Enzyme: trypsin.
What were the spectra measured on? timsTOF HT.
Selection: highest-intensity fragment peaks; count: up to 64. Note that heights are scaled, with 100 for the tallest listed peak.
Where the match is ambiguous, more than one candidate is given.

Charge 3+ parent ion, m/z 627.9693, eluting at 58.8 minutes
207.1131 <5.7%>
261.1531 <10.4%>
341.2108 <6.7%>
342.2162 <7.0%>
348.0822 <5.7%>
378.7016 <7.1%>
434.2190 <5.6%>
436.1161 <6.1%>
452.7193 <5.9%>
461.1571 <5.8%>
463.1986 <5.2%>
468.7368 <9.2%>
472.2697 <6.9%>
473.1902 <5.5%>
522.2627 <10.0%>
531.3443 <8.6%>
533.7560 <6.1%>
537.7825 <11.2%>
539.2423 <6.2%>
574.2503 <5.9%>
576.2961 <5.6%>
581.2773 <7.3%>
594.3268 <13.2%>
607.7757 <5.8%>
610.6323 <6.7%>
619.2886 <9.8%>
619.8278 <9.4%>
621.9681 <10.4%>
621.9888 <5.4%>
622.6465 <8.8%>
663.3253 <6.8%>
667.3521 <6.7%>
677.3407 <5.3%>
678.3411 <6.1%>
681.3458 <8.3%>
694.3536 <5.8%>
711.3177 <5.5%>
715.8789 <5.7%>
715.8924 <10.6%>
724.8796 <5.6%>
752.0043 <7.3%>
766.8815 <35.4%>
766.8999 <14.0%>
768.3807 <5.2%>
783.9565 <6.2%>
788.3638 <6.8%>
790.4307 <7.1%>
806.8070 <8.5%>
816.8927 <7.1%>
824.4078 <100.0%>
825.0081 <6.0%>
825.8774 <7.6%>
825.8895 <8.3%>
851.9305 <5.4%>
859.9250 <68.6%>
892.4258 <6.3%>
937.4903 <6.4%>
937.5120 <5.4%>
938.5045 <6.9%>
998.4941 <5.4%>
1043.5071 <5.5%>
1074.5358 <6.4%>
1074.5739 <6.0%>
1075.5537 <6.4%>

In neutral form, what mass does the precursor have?
Applying (m/z − 1.00728) × 3 yields 1880.886 Da.

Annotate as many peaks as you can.
261.1531 y2 +NK; 576.2961 y5 +LSD; 677.3407 y6 +T; 790.4307 y7 +L; 937.4903 y8 +F; 1074.5739 y9 +H; 537.7825 y9(2+); 594.3268 y10(2+) +I; 766.8999 y13(2+) +CEI; 824.4078 y14(2+) +D; 859.9250 y15(2+) +A; 207.1131 a2; 621.9681 prec-18(3+)

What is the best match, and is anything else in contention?
YADCEIIHFLTLSDNK
Certainty: 99%
Other contenders: none

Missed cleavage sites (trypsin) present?
There are none.

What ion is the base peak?
The peak at m/z 824.4078 comes from y14(2+), that is, the last 14 residues (DCEIIHFLTLSDNK), charge 2+.

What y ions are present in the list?
y2, y5, y6, y7, y8, y9, y10, y13, y14 and y15.

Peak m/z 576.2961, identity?
At m/z 576.2961: y5, corresponding to the last 5 residues (LSDNK), charge 1+.